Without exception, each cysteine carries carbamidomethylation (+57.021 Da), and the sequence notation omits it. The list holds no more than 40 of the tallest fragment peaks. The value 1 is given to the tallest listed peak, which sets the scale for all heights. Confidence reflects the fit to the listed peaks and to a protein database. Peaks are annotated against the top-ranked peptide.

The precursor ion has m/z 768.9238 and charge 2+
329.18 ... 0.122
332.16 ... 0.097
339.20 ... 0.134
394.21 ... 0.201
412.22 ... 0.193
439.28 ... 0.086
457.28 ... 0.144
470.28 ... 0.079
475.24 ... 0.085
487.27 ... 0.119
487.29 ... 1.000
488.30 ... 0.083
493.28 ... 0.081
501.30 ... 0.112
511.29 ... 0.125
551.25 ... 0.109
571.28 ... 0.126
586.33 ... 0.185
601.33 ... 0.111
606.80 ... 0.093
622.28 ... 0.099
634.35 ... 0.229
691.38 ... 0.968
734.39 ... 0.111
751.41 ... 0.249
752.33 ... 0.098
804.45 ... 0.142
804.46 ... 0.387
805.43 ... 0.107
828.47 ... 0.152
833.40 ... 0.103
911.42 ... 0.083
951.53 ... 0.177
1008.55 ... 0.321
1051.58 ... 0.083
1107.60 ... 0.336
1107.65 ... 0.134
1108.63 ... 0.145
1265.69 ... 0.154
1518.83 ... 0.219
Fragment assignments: 487.29 [y5], 634.35 [y6], 691.38 [y7], 804.46 [y8], 951.53 [y9], 1008.55 [y10], 1107.60 [y11], 1265.69 [y13], 329.18 [b4], 586.33 [b7], 412.22 [b5-H2O], 511.29 [b6-H2O], 828.47 [b9-H2O], 332.16 [internal-FPS]
Candidate: TGIGTVGFIGFPSVGK
Assignment confidence: confident
Competing matches: n/a
Modified residues: none; Chemical formula: C72H113N17O20; Calculated monoisotopic mass: 1535.8348 Da; Error: -1.1 ppm; Share of listed intensity explained: 59%; Cleavages seen: 9 of 15; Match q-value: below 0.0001; Protein match: Uncharacterized GTP-binding protein C9.07c (SPAC9.07c, Q9UT21); Order not fixed by the main ion series: T1-I3, P12-K16

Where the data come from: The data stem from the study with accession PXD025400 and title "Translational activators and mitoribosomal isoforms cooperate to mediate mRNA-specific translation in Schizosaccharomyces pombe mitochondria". Sample organism: Schizosaccharomyces pombe 927. Recorded for this sample: material: mitochondria; extract: anti-cMyc immunoprecipitate. Proteolytic enzyme: trypsin. Acquisition instrument: timsTOF Pro.